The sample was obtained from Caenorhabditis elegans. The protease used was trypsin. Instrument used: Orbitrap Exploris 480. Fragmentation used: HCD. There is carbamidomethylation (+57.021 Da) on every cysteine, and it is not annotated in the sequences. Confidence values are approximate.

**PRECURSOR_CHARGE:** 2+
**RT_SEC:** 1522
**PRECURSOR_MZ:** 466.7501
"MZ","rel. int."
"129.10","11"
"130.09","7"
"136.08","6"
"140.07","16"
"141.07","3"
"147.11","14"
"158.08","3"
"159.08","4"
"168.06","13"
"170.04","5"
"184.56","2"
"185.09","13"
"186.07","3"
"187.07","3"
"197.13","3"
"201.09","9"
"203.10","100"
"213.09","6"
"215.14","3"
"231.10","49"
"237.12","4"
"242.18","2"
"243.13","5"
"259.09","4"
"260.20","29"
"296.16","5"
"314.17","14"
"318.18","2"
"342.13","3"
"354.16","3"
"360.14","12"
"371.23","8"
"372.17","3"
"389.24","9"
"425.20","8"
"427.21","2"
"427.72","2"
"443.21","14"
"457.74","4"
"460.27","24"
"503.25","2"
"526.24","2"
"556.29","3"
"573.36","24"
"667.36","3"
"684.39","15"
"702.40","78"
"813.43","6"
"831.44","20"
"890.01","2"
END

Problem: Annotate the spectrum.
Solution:
- 147.11: y1 +K
- 260.20: y2 +L
- 389.24: y3 +E
- 460.27: y4 +A
- 573.36: y5 +L
- 702.40: y6 +E
- 831.44: y7 +E
- 231.10: b2 +TE
- 360.14: b3 +E
- 129.10: y1-18
- 130.09: y1-17
- 242.18: y2-18
- 371.23: y3-18
- 684.39: y6-18
- 813.43: y7-18
- 213.09: b2-18
- 342.13: b3-18
- 203.10: a2
- 457.74: prec-18^2
- 201.09: internal AE
- 215.14: internal EL-28
- 243.13: internal EL
- 259.09: internal EE
- 296.16: internal ELA-18
- 314.17: internal ELA
- 354.16: internal EEL-18
- 372.17: internal EEL
- 443.21: internal EELA

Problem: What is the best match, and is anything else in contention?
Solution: TEELAELK (prob. 99%)

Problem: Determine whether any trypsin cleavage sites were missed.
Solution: No site was missed.

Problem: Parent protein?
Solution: Pre-mRNA-processing factor 19 (prp-19, Q10051), residues 191 to 198.

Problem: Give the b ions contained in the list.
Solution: b2 and b3.